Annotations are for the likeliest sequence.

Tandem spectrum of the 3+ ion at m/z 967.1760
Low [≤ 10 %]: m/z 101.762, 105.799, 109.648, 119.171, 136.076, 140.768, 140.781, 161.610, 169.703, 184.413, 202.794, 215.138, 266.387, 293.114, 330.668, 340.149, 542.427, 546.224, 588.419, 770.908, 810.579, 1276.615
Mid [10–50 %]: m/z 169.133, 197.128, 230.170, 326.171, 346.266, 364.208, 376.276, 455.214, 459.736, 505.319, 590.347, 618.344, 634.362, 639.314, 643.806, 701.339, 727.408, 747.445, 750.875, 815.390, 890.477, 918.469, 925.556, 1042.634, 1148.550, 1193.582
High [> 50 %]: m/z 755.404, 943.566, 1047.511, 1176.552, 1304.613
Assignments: 136.076 is imm Y | 169.133 is internal PV-CO | 197.128 is internal PV | 230.170 is whole tag | 293.114 is internal YE | 326.171 is internal PVE | 376.276 is y1 | 455.214 is internal PVEE | 459.736 is b5(2+) | 505.319 is y2 | 590.347 is a3 | 618.344 is b3 | 634.362 is y3 | 643.806 is b8-H2O(2+) | 701.339 is b9(2+) | 727.408 is a4 | 747.445 is y4 | 750.875 is b10(2+) | 755.404 is b4 | 815.390 is b11(2+) | 890.477 is a5 | 918.469 is b5 | 925.556 is y6-H2O | 943.566 is y6 | 1042.634 is y7 | 1047.511 is b6 | 1148.550 is a7 | 1176.552 is b7 | 1276.615 is a8 | 1304.613 is b8
ID: [TMT6plex]-VW[Dioxidation]AHYEEQPVEEVVPVLEEK[TMT6plex]
Match confidence: good
Elemental formula: C127[13C]8H205N27[15N]2O41
Calculated monoisotopic mass: 2898.5057 Da
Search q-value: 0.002

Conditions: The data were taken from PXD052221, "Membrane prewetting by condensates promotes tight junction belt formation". The sample derives from Canis lupus familiaris. Experimental condition: strain: MDCK-II. Digestion: trypsin. MS/MS acquired on Orbitrap Fusion Lumos.